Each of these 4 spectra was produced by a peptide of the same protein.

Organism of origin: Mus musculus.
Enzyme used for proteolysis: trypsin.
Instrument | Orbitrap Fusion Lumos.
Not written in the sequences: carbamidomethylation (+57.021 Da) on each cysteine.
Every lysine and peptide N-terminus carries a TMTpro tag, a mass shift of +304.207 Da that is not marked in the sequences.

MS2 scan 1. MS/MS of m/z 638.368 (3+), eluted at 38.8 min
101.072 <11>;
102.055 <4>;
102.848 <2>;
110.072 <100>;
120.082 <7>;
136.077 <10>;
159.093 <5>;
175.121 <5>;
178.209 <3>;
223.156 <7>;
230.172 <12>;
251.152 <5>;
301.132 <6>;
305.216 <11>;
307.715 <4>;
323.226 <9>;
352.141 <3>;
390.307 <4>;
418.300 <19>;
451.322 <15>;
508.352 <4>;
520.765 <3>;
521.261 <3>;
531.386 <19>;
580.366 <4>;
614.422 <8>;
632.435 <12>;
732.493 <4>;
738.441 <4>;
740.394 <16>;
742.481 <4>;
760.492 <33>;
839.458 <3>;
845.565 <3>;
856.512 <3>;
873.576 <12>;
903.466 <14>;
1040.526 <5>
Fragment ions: {"y(1) +K": 451.32, "y(2) +E": 580.37, "y(3) +C": 740.39, "y(4) +Y": 903.47, "y(5) +H": 1040.53, "y(5)^2+": 520.77, "b(1) +L": 418.30, "b(2) +L": 531.39, "b(3) +T": 632.44, "b(4) +Q": 760.49, "b(5) +L": 873.58, "b(3)-H2O": 614.42, "b(4)-H2O": 742.48, "a(1)": 390.31, "a(4)": 732.49, "int. LH-CO": 223.16, "int. LH": 251.15, "int. HY": 301.13, "imm. Q": 101.07, "imm. E": 102.06, "imm. H": 110.07, "imm. Y": 136.08, "whole tag": 305.22}
Best hit: LLTQLHYCEK
Probability correct: 0.99

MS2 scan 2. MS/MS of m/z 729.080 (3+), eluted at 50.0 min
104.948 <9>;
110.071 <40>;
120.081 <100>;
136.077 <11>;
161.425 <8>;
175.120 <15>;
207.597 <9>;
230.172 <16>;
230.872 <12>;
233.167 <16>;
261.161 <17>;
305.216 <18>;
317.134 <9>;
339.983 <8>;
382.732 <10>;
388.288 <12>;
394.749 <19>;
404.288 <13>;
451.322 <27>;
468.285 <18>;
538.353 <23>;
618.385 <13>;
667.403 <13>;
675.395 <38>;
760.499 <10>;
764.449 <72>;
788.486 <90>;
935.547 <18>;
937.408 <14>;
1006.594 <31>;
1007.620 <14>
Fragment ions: {"y(1) +K": 451.32, "y(2) +S": 538.35, "y(3) +E": 667.40, "y(4) +P": 764.45, "y(4)^2+": 382.73, "b(1) +V": 404.29, "b(3) +VD": 618.39, "b(4) +G": 675.40, "b(5) +I": 788.49, "b(6) +F": 935.55, "b(7) +A": 1006.59, "y(2)-NH3^2+": 261.16, "imm. F": 120.08, "whole tag": 305.22}
Best hit: VVDGIFAVCGVPESK
Probability correct: 0.99

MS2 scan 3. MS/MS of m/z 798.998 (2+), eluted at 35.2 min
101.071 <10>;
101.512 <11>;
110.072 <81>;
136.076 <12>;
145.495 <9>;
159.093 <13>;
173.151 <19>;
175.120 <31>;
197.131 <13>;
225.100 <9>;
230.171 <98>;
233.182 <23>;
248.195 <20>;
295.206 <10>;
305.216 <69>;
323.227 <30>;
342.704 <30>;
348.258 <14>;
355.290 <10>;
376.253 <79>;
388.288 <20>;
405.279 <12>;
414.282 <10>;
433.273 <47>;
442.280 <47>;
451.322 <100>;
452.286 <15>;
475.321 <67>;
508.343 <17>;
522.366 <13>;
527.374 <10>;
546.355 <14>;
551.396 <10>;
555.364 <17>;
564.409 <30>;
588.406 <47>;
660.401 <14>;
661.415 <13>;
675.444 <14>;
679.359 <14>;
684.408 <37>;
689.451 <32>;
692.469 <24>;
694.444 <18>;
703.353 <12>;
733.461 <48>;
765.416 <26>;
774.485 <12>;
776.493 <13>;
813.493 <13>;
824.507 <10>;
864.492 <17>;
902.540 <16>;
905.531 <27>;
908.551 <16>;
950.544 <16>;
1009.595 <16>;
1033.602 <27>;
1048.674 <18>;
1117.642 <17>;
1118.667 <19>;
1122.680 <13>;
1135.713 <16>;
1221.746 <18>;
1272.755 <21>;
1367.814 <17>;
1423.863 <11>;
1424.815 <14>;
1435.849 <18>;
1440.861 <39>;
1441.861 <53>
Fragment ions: {"y(1) +K": 451.32, "y(2) +L": 564.41, "y(3) +Q": 692.47, "y(5) +SE": 908.55, "y(6) +T": 1009.60, "y(7) +L": 1122.68, "y(8) +V": 1221.75, "b(1) +A": 376.25, "b(2) +V": 475.32, "b(3) +L": 588.41, "b(4) +T": 689.45, "b(5) +S": 776.49, "b(6) +E": 905.53, "b(7) +Q": 1033.60, "y(3)-NH3": 675.44, "a(1)": 348.26, "imm. Q": 101.07, "whole tag": 305.22}
Best hit: AVLTSEQLK
Probability correct: 0.99

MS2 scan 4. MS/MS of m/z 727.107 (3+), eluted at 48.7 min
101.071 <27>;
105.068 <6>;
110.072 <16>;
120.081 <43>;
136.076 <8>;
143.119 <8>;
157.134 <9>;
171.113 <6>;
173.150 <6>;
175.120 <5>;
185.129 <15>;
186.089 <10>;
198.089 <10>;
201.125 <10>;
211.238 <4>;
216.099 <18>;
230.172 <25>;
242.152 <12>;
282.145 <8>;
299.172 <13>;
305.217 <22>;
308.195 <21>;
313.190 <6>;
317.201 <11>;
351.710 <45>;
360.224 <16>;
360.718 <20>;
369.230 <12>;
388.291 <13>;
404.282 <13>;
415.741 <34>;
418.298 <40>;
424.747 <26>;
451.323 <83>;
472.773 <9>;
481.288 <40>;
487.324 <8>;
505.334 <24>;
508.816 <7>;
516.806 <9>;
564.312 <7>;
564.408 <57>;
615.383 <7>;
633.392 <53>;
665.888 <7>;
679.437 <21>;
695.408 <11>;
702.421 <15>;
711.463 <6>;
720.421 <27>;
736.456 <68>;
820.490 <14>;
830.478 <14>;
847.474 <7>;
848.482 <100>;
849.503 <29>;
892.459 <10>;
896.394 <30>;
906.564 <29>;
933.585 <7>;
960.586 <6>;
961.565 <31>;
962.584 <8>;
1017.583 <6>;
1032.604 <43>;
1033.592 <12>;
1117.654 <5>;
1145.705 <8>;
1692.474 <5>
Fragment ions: {"y(1) +K": 451.32, "y(2) +L": 564.41, "y(3) +D": 679.44, "y(4) +G": 736.46, "y(6) +GL": 906.56, "b(1) +L": 418.30, "b(2) +S": 505.33, "b(3) +Q": 633.39, "b(4) +S": 720.42, "b(5) +Q": 848.48, "b(6) +L": 961.57, "b(7) +A": 1032.60, "b(8) +L": 1145.71, "y(4)-NH3^2+": 360.22, "y(7)-NH3": 1017.58, "y(7)-H2O^2+": 508.82, "b(2)-H2O": 487.32, "b(3)-H2O": 615.38, "b(4)-H2O": 702.42, "b(5)-H2O": 830.48, "a(5)": 820.49, "int. GL-CO": 143.12, "int. LA-CO": 157.13, "int. GL": 171.11, "int. LA": 185.13, "int. QG": 186.09, "int. SQ-H2O": 198.09, "int. SQ": 216.10, "int. QL": 242.15, "int. LQG": 299.17, "int. QLA": 313.19, "imm. Q": 101.07, "whole tag": 305.22}
Best hit: LSQSQLALQGLGDLK
Probability correct: 0.99

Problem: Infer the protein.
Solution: Histidine--tRNA ligase, mitochondrial (Hars2, Q99KK9).

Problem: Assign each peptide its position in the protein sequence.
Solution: AVLTSEQLK (38-46), VVDGIFAVCGVPESK (216-230), LSQSQLALQGLGDLK (289-303), LLTQLHYCEK (448-457).

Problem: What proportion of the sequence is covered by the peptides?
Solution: That is 49 of 505 residues, so 10%.